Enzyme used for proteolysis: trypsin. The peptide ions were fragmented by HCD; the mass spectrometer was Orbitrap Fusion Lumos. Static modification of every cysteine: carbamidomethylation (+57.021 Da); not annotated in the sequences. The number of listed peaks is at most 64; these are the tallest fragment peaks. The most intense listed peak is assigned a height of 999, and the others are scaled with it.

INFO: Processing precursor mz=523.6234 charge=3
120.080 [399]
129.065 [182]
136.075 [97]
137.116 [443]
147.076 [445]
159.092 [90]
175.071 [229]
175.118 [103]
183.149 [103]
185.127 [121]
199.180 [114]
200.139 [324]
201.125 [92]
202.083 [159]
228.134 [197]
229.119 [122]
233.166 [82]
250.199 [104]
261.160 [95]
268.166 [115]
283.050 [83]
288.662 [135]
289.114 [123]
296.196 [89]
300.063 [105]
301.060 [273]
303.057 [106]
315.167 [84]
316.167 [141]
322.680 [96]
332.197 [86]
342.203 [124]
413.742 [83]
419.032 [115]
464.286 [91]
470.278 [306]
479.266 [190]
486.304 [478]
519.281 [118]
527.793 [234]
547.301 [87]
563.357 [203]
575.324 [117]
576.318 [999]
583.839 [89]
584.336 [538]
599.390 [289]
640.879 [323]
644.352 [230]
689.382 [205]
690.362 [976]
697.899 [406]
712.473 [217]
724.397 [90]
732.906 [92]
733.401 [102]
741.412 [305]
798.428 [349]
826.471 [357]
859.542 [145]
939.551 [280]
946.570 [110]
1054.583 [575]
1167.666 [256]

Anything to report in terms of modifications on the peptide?
Yes, the following: a heavy SILAC label on K8 and a heavy SILAC label on R13.

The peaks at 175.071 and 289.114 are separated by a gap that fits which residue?
Delta = 114.043; match: asparagine (N) (residue mass 114.043).

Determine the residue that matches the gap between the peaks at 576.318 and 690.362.
The gap equals 114.044 and corresponds to asparagine (N), which has a residue mass of 114.043.

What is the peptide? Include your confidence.
SSNLLDLK(+8.01)NPFFR(+10.01)
Est. probability: 0.99

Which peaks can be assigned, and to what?
120.080  imm. F
147.076  a2
175.071  b2
185.127  y1
200.139  int NL-CO
201.125  int LD-CO
202.083  int SN
228.134  int NL
229.119  int LD
250.199  int LK(+8.01)
288.662  y4^2
289.114  b3
315.167  y2-NH3
332.197  y2
342.203  int LLD
413.742  y6^2
470.278  y7^2
479.266  y3
519.281  y8-NH3^2
527.793  y8^2
575.324  y9-H2O^2
576.318  y4
584.336  y9^2
640.879  y10^2
689.382  y11-NH3^2
690.362  y5
697.899  y11^2
732.906  y12-NH3^2
733.401  y12-NH3^2 isotope
741.412  y12^2
826.471  y6
939.551  y7
1054.583  y8
1167.666  y9

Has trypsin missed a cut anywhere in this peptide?
Zero missed sites.

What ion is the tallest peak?
The peak at m/z 576.318 is y4: the last 4 residues (PFFR), charge 1+.

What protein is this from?
Histone-arginine methyltransferase CARM1 (CARM1, Q86X55), residues 463 to 475.

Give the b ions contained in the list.
b2 and b3.